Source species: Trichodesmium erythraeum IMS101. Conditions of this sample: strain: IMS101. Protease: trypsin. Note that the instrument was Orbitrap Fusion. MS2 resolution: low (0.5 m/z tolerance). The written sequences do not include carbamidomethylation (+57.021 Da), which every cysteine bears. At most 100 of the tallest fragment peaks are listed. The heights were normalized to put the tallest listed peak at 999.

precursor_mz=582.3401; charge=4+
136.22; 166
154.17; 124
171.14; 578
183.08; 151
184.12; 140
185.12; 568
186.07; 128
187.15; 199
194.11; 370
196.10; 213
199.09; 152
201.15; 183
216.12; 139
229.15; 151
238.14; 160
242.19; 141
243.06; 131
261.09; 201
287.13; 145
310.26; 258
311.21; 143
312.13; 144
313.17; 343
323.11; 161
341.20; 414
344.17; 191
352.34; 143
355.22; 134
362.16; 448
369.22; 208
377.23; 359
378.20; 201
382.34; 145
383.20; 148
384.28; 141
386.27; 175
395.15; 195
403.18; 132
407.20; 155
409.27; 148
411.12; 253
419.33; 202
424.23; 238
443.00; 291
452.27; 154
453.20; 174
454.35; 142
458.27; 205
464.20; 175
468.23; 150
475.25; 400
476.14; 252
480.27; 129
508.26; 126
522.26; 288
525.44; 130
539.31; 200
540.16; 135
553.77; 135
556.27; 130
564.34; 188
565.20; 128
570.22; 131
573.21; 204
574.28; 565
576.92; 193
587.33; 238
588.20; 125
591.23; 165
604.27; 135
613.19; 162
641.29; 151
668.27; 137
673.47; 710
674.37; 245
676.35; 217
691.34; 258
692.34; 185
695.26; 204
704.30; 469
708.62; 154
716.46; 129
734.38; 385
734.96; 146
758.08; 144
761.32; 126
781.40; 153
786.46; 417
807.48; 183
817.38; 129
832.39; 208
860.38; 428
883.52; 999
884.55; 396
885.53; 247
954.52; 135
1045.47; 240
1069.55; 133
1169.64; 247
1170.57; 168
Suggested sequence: VLGSFEAVGIAITNAPLVVLTNK (99%)
Mods: none; Chemical formula: C107H180N26O31; Theoretical neutral mass: 2325.3308 Da; Mass error: +0.2 ppm; Bond coverage: 11 of 22
Fragment annotation:
ion	m/z
y2	261.09
y3	362.16
y4	475.25
y5	574.28
y6	673.47
y7	786.46
y8	883.52
y9	954.52
y11	1169.64
y14^2	734.38
b7	704.30
b9	860.38
y3-18	344.17
y5-18	556.27
a2	185.12
a3	242.19
a7	676.35
a9	832.39
y6 13C	674.37
y8 13C	884.55
y11 13C	1170.57